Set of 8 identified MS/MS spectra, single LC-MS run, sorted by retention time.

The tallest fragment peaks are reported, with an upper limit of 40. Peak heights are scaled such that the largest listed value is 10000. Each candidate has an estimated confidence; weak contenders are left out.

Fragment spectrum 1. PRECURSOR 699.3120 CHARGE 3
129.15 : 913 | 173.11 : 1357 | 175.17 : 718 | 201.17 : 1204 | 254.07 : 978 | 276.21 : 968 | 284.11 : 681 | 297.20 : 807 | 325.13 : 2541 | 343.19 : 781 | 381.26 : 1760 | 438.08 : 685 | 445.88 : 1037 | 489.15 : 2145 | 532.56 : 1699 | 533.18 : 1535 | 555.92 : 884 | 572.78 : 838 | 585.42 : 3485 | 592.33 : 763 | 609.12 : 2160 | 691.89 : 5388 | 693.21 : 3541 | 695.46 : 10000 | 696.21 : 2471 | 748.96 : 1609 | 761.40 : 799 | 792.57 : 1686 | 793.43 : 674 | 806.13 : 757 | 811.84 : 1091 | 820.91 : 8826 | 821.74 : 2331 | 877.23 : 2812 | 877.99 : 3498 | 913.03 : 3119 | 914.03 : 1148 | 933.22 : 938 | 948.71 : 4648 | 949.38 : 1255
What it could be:
1. EAAALGSHGSC[Trioxidation]SSEVEKETR	85%
Protein match: V-type proton ATPase subunit G 1 (Atp6v1g1, Q9CR51)
Location: 59-78
Assigned peaks:
129.15 : 913 <n/a> | 173.11 : 1357 <a2> | 175.17 : 718 <y1> | 201.17 : 1204 <b2> | 254.07 : 978 <b3-H2O> | 276.21 : 968 <y2> | 284.11 : 681 <n/a> | 297.20 : 807 <n/a> | 325.13 : 2541 <b4-H2O> | 343.19 : 781 <b4> | 381.26 : 1760 <y6^2> | 438.08 : 685 <b5-H2O> | 445.88 : 1037 <y7^2> | 489.15 : 2145 <n/a> | 532.56 : 1699 <n/a> | 533.18 : 1535 <y4> | 555.92 : 884 <n/a> | 572.78 : 838 <n/a> | 585.42 : 3485 <y16^3> | 592.33 : 763 <n/a> | 609.12 : 2160 <y17^3> | 691.89 : 5388 <n/a> | 693.21 : 3541 <parent-H2O^3> | 695.46 : 10000 <n/a> | 696.21 : 2471 <n/a> | 748.96 : 1609 <y13^2> | 761.40 : 799 <y6> | 792.57 : 1686 <y14^2> | 793.43 : 674 <n/a> | 806.13 : 757 <n/a> | 811.84 : 1091 <y15-H2O^2> | 820.91 : 8826 <y15^2> | 821.74 : 2331 <n/a> | 877.23 : 2812 <y16^2> | 877.99 : 3498 <n/a> | 913.03 : 3119 <y17^2> | 914.03 : 1148 <n/a> | 933.22 : 938 <n/a> | 948.71 : 4648 <y18^2> | 949.38 : 1255 <n/a>

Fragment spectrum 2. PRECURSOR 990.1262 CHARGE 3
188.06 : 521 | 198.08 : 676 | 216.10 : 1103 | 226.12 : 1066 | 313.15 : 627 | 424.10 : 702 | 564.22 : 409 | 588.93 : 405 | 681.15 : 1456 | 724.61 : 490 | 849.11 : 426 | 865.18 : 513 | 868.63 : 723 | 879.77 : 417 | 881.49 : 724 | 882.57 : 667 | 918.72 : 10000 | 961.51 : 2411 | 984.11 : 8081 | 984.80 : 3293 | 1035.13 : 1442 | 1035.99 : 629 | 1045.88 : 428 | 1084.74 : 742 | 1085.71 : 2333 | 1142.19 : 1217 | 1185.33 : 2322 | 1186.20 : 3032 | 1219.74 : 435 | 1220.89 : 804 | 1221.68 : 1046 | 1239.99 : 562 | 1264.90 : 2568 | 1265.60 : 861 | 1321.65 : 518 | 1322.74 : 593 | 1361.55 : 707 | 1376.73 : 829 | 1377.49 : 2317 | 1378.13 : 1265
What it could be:
1. QSPQSASLTFGEGTESPGGQSCQQAKETK	90%
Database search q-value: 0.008
Protein match: FERM, ARHGEF and pleckstrin domain-containing protein 1 (Farp1, F8VPU2)
Location: 388-416
Assigned peaks:
188.06 : 521 <a2> | 198.08 : 676 <b2-H2O> | 216.10 : 1103 <b2> | 226.12 : 1066 <n/a> | 313.15 : 627 <b3> | 424.10 : 702 <b4-NH3> | 564.22 : 409 <n/a> | 588.93 : 405 <n/a> | 681.15 : 1456 <y13^2> | 724.61 : 490 <n/a> | 849.11 : 426 <n/a> | 865.18 : 513 <n/a> | 868.63 : 723 <y17^2> | 879.77 : 417 <n/a> | 881.49 : 724 <b18^2> | 882.57 : 667 <n/a> | 918.72 : 10000 <y27^3> | 961.51 : 2411 <y19^2> | 984.11 : 8081 <parent-H2O^3> | 984.80 : 3293 <n/a> | 1035.13 : 1442 <y20^2> | 1035.99 : 629 <n/a> | 1045.88 : 428 <n/a> | 1084.74 : 742 <n/a> | 1085.71 : 2333 <y21^2> | 1142.19 : 1217 <y22^2> | 1185.33 : 2322 <y23^2> | 1186.20 : 3032 <n/a> | 1219.74 : 435 <n/a> | 1220.89 : 804 <y24^2> | 1221.68 : 1046 <n/a> | 1239.99 : 562 <n/a> | 1264.90 : 2568 <y25^2> | 1265.60 : 861 <n/a> | 1321.65 : 518 <n/a> | 1322.74 : 593 <n/a> | 1361.55 : 707 <y13> | 1376.73 : 829 <n/a> | 1377.49 : 2317 <y27^2> | 1378.13 : 1265 <n/a>

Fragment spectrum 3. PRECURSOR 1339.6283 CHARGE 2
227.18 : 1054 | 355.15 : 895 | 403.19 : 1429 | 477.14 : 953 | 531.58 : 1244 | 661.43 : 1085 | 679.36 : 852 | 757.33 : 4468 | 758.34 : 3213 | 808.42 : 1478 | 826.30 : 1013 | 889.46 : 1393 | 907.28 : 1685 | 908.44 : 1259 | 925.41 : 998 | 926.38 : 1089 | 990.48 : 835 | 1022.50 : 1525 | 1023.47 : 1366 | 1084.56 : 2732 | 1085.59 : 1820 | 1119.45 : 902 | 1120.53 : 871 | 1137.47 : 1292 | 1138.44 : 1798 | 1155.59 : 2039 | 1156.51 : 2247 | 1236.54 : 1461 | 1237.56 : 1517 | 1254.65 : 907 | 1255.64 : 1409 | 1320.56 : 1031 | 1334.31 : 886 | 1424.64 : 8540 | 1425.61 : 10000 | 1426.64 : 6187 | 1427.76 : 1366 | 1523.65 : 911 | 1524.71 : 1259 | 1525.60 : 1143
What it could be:
1. TFTVTEM[Oxidation]VTEVPGDAPTEPEKPEAS	90%
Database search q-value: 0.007
Protein match: Immunoglobulin G-binding protein G (spg, P06654)
Location: 347-371
Cleavage: one end was not made by the enzyme
Assigned peaks:
227.18 : 1054 <n/a> | 355.15 : 895 <n/a> | 403.19 : 1429 <y4> | 477.14 : 953 <n/a> | 531.58 : 1244 <n/a> | 661.43 : 1085 <b6-H2O> | 679.36 : 852 <b6> | 757.33 : 4468 <y7> | 758.34 : 3213 <n/a> | 808.42 : 1478 <b7-H2O> | 826.30 : 1013 <b7> | 889.46 : 1393 <n/a> | 907.28 : 1685 <n/a> | 908.44 : 1259 <n/a> | 925.41 : 998 <b8> | 926.38 : 1089 <n/a> | 990.48 : 835 <n/a> | 1022.50 : 1525 <n/a> | 1023.47 : 1366 <n/a> | 1084.56 : 2732 <y10> | 1085.59 : 1820 <y10 13C> | 1119.45 : 902 <n/a> | 1120.53 : 871 <n/a> | 1137.47 : 1292 <b10-H2O> | 1138.44 : 1798 <n/a> | 1155.59 : 2039 <y11 or b10> | 1156.51 : 2247 <n/a> | 1236.54 : 1461 <b11-H2O> | 1237.56 : 1517 <b11-NH3> | 1254.65 : 907 <b11> | 1255.64 : 1409 <n/a> | 1320.56 : 1031 <n/a> | 1334.31 : 886 <n/a> | 1424.64 : 8540 <y14> | 1425.61 : 10000 <n/a> | 1426.64 : 6187 <n/a> | 1427.76 : 1366 <n/a> | 1523.65 : 911 <b14 or y15> | 1524.71 : 1259 <n/a> | 1525.60 : 1143 <n/a>

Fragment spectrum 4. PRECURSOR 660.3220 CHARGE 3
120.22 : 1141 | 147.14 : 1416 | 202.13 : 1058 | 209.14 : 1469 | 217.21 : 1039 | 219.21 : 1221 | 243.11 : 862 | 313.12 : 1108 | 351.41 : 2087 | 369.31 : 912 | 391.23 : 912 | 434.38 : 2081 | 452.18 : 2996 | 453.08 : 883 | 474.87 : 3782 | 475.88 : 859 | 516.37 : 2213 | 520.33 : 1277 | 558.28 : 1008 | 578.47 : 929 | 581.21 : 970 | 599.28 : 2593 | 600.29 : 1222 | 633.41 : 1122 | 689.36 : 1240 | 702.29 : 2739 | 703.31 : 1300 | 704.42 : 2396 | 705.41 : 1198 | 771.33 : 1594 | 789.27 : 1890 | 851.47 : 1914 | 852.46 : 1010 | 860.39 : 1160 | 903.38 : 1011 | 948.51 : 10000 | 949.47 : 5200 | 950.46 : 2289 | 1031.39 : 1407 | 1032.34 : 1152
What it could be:
1. HAAATFCSNQPFALEMIK	99%
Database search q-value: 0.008
Protein match: Rho guanine nucleotide exchange factor 12 (Arhgef12, Q8R4H2)
Location: 882-899
Assigned peaks:
120.22 : 1141 <F immonium> | 147.14 : 1416 <y1> | 202.13 : 1058 <n/a> | 209.14 : 1469 <b2> | 217.21 : 1039 <n/a> | 219.21 : 1221 <n/a> | 243.11 : 862 <n/a> | 313.12 : 1108 <n/a> | 351.41 : 2087 <n/a> | 369.31 : 912 <n/a> | 391.23 : 912 <y3> | 434.38 : 2081 <n/a> | 452.18 : 2996 <b5 or b9^2> | 453.08 : 883 <n/a> | 474.87 : 3782 <y8^2> | 475.88 : 859 <n/a> | 516.37 : 2213 <b10^2> | 520.33 : 1277 <y4> | 558.28 : 1008 <n/a> | 578.47 : 929 <n/a> | 581.21 : 970 <b6-H2O> | 599.28 : 2593 <b6> | 600.29 : 1222 <b6 13C> | 633.41 : 1122 <y5> | 689.36 : 1240 <n/a> | 702.29 : 2739 <b7> | 703.31 : 1300 <b7 13C> | 704.42 : 2396 <y6> | 705.41 : 1198 <y6 13C> | 771.33 : 1594 <b8-H2O> | 789.27 : 1890 <b8> | 851.47 : 1914 <y7> | 852.46 : 1010 <y7 13C> | 860.39 : 1160 <b16^2> | 903.38 : 1011 <b9> | 948.51 : 10000 <y8> | 949.47 : 5200 <y8 13C> | 950.46 : 2289 <n/a> | 1031.39 : 1407 <b10> | 1032.34 : 1152 <b10 13C>

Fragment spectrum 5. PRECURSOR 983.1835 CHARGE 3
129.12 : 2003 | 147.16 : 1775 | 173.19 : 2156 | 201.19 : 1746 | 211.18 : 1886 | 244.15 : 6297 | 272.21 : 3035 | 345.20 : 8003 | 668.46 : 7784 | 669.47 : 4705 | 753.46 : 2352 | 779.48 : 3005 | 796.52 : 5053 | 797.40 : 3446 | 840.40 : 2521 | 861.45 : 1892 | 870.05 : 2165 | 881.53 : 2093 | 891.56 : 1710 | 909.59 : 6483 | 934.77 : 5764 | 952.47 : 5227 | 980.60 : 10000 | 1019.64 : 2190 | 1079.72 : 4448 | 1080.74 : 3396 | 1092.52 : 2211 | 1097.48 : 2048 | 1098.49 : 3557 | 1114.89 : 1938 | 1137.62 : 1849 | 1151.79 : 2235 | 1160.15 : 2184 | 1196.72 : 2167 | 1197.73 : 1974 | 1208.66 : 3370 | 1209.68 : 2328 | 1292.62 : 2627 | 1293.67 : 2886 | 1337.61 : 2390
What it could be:
1. SISYSSQKAPSGVSETEEVALQPLLTPK via the M+1 peak	99%
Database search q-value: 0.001
Protein match: Palmitoyltransferase ZDHHC5 (Zdhhc5, Q8VDZ4)
Location: 634-661
Assigned peaks:
129.12 : 2003 <y1-H2O> | 147.16 : 1775 <y1> | 173.19 : 2156 <a2 or y3^2> | 201.19 : 1746 <b2> | 211.18 : 1886 <n/a> | 244.15 : 6297 <y2> | 272.21 : 3035 <n/a> | 345.20 : 8003 <y3> | 668.46 : 7784 <y6> | 669.47 : 4705 <n/a> | 753.46 : 2352 <b7> | 779.48 : 3005 <y7-NH3> | 796.52 : 5053 <y7> | 797.40 : 3446 <n/a> | 840.40 : 2521 <n/a> | 861.45 : 1892 <n/a> | 870.05 : 2165 <b17^2> | 881.53 : 2093 <n/a> | 891.56 : 1710 <y8-H2O> | 909.59 : 6483 <y8> | 934.77 : 5764 <b18^2> | 952.47 : 5227 <b9> | 980.60 : 10000 <y9> | 1019.64 : 2190 <b20^2> | 1079.72 : 4448 <y10> | 1080.74 : 3396 <y10 13C> | 1092.52 : 2211 <n/a> | 1097.48 : 2048 <y21^2> | 1098.49 : 3557 <n/a> | 1114.89 : 1938 <n/a> | 1137.62 : 1849 <n/a> | 1151.79 : 2235 <n/a> | 1160.15 : 2184 <n/a> | 1196.72 : 2167 <n/a> | 1197.73 : 1974 <n/a> | 1208.66 : 3370 <y11> | 1209.68 : 2328 <y11 13C> | 1292.62 : 2627 <b13> | 1293.67 : 2886 <n/a> | 1337.61 : 2390 <n/a>

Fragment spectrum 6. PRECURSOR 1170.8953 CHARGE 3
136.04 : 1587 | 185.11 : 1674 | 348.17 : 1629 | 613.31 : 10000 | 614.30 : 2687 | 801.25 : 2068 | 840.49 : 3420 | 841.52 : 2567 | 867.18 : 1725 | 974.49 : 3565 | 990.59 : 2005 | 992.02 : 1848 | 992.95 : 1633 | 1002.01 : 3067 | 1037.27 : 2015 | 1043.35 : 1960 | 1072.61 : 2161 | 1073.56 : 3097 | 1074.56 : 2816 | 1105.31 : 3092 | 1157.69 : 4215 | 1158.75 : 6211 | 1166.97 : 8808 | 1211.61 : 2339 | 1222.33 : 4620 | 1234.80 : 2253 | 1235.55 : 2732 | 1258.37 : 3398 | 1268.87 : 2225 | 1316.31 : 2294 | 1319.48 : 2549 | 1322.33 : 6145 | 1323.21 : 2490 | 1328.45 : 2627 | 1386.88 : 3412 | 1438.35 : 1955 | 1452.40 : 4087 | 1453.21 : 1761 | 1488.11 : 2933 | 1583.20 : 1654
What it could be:
1. ALYSTAMESIQGGAARGEAIETDDTMGGIPAVNGR via the M+1 peak	90%
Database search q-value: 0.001
Protein match: Phosphatidylinositol 4-phosphate 5-kinase type-1 gamma (Pip5k1c, O70161)
Location: 352-386
Assigned peaks:
136.04 : 1587 <Y immonium> | 185.11 : 1674 <b2> | 348.17 : 1629 <b3> | 613.31 : 10000 <y6> | 614.30 : 2687 <y6 13C> | 801.25 : 2068 <n/a> | 840.49 : 3420 <y9> | 841.52 : 2567 <n/a> | 867.18 : 1725 <b8> | 974.49 : 3565 <n/a> | 990.59 : 2005 <n/a> | 992.02 : 1848 <n/a> | 992.95 : 1633 <n/a> | 1002.01 : 3067 <n/a> | 1037.27 : 2015 <n/a> | 1043.35 : 1960 <n/a> | 1072.61 : 2161 <y11> | 1073.56 : 3097 <n/a> | 1074.56 : 2816 <n/a> | 1105.31 : 3092 <n/a> | 1157.69 : 4215 <n/a> | 1158.75 : 6211 <n/a> | 1166.97 : 8808 <n/a> | 1211.61 : 2339 <n/a> | 1222.33 : 4620 <y25^2> | 1234.80 : 2253 <n/a> | 1235.55 : 2732 <b12-NH3> | 1258.37 : 3398 <n/a> | 1268.87 : 2225 <n/a> | 1316.31 : 2294 <n/a> | 1319.48 : 2549 <n/a> | 1322.33 : 6145 <y27^2> | 1323.21 : 2490 <n/a> | 1328.45 : 2627 <n/a> | 1386.88 : 3412 <y28^2> | 1438.35 : 1955 <n/a> | 1452.40 : 4087 <y29^2> | 1453.21 : 1761 <n/a> | 1488.11 : 2933 <y30^2> | 1583.20 : 1654 <b32^2>

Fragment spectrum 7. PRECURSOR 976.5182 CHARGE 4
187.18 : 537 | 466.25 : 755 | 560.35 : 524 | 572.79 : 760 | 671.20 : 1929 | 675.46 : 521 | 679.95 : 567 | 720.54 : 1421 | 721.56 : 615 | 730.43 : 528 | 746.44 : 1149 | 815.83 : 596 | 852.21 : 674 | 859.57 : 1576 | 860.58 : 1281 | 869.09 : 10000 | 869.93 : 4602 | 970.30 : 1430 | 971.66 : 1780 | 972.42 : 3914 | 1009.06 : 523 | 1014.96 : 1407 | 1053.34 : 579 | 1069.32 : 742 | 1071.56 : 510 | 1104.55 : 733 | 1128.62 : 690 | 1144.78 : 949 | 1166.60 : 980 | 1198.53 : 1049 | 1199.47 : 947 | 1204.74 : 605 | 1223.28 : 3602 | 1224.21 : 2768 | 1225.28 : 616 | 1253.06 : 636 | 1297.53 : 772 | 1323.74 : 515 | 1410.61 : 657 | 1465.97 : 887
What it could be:
1. VYTRPEDLGLLTVPATQREESGSSLTEILADGRLSK via the M+1 peak	90%
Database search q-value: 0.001
Protein match: Erythrocyte membrane protein band 4.1 like 1 (Epb41l1, E9PV14)
Location: 566-601
Assigned peaks:
187.18 : 537 <n/a> | 466.25 : 755 <n/a> | 560.35 : 524 <y5> | 572.79 : 760 <b10^2> | 671.20 : 1929 <b18^3 or b12-H2O^2> | 675.46 : 521 <y6> | 679.95 : 567 <b12^2> | 720.54 : 1421 <n/a> | 721.56 : 615 <n/a> | 730.43 : 528 <n/a> | 746.44 : 1149 <y7 or b6> | 815.83 : 596 <y23^3> | 852.21 : 674 <n/a> | 859.57 : 1576 <y8> | 860.58 : 1281 <n/a> | 869.09 : 10000 <n/a> | 869.93 : 4602 <n/a> | 970.30 : 1430 <n/a> | 971.66 : 1780 <n/a> | 972.42 : 3914 <n/a> | 1009.06 : 523 <n/a> | 1014.96 : 1407 <y29^3> | 1053.34 : 579 <n/a> | 1069.32 : 742 <n/a> | 1071.56 : 510 <n/a> | 1104.55 : 733 <n/a> | 1128.62 : 690 <n/a> | 1144.78 : 949 <b10> | 1166.60 : 980 <n/a> | 1198.53 : 1049 <b22-H2O^2 or b22-NH3^2> | 1199.47 : 947 <n/a> | 1204.74 : 605 <n/a> | 1223.28 : 3602 <y23^2> | 1224.21 : 2768 <n/a> | 1225.28 : 616 <n/a> | 1253.06 : 636 <n/a> | 1297.53 : 772 <n/a> | 1323.74 : 515 <n/a> | 1410.61 : 657 <n/a> | 1465.97 : 887 <b27^2>

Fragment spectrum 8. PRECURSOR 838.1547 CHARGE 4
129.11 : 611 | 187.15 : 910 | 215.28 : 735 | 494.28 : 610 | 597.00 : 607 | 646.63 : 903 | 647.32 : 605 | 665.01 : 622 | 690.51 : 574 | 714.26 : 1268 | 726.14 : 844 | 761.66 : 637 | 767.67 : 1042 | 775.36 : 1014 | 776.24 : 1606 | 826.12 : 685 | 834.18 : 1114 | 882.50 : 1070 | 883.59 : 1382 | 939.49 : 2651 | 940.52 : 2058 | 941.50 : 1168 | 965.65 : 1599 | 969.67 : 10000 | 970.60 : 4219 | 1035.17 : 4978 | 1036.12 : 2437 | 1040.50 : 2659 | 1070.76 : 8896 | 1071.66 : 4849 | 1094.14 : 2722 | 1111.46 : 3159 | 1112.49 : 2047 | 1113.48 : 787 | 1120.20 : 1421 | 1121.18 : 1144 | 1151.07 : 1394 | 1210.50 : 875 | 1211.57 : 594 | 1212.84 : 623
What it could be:
1. AGVLAGHDNRVSCLGVTDDGMAVATGSWDSFLK	90%
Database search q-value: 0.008
Assigned peaks:
129.11 : 611 <n/a> | 187.15 : 910 <n/a> | 215.28 : 735 <n/a> | 494.28 : 610 <y4> | 597.00 : 607 <n/a> | 646.63 : 903 <n/a> | 647.32 : 605 <n/a> | 665.01 : 622 <n/a> | 690.51 : 574 <b21^3> | 714.26 : 1268 <b22^3> | 726.14 : 844 <b15^2> | 761.66 : 637 <n/a> | 767.67 : 1042 <n/a> | 775.36 : 1014 <b16^2> | 776.24 : 1606 <n/a> | 826.12 : 685 <b17^2> | 834.18 : 1114 <n/a> | 882.50 : 1070 <y7> | 883.59 : 1382 <b18^2> | 939.49 : 2651 <y8> | 940.52 : 2058 <n/a> | 941.50 : 1168 <n/a> | 965.65 : 1599 <n/a> | 969.67 : 10000 <b20^2> | 970.60 : 4219 <n/a> | 1035.17 : 4978 <b21^2> | 1036.12 : 2437 <n/a> | 1040.50 : 2659 <y9> | 1070.76 : 8896 <b22^2> | 1071.66 : 4849 <n/a> | 1094.14 : 2722 <n/a> | 1111.46 : 3159 <y10> | 1112.49 : 2047 <y10 13C> | 1113.48 : 787 <n/a> | 1120.20 : 1421 <b23^2> | 1121.18 : 1144 <n/a> | 1151.07 : 1394 <n/a> | 1210.50 : 875 <y11> | 1211.57 : 594 <y11 13C> | 1212.84 : 623 <n/a>

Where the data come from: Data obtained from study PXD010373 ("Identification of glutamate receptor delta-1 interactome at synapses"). Sample: Mus musculus. The study maps proteins that bind the glutamate receptor delta-1 (GluD1) at developing synapses, to explain how it organises inhibitory synapses. GluD1 was immunoprecipitated from synaptic membrane fractions of postnatal day 15 mouse brains in three independent replicates, each compared with a control pull-down using total rabbit IgG. Sample conditions: strain: Swiss; material: brain synaptic membrane fraction; time: postnatal day 15; extract: immunoprecipitation, on-bead tryptic digest. The peptides come from proteins digested with trypsin. Mass spectrometer Orbitrap Fusion Lumos, fragmentation HCD. Fragment m/z values are accurate only to about 0.5.